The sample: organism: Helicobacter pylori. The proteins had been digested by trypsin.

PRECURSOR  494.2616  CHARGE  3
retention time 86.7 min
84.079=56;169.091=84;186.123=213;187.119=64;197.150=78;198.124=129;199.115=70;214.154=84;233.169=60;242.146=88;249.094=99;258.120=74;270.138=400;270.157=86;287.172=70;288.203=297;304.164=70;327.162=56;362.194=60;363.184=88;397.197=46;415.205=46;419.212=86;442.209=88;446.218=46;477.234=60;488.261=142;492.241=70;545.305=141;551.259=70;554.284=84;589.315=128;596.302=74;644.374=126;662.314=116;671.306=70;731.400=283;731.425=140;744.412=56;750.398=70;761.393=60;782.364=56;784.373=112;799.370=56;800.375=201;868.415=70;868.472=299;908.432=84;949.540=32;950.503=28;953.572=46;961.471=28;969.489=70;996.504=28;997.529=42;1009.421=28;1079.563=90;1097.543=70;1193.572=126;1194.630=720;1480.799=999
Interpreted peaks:
| m/z | ion |
|---|---|
| 1194.630 | y10 |
| 868.472 | y7 |
| 288.203 | y2 |
| 731.400 | y6 |
| 488.261 | parent-H2O+++ |
| 545.305 | y4 |
| 644.374 | y5 |
| 1193.572 | b10 |
| 1079.563 | y9-H2O |
| 419.212 | b7++ |
| 596.302 | b5-NH3 |
| 287.172 | b2 |
| 551.259 | int PTQHS |
| 750.398 | b6 |
| 996.504 | y8 |
Potential peptides:
- TK[Carbamidomethyl]PTQHSVQELR: 40%
- [Carbamidomethyl]-TKPTQHSVQELR: 35%
Measured neutral mass: 1479.763 Da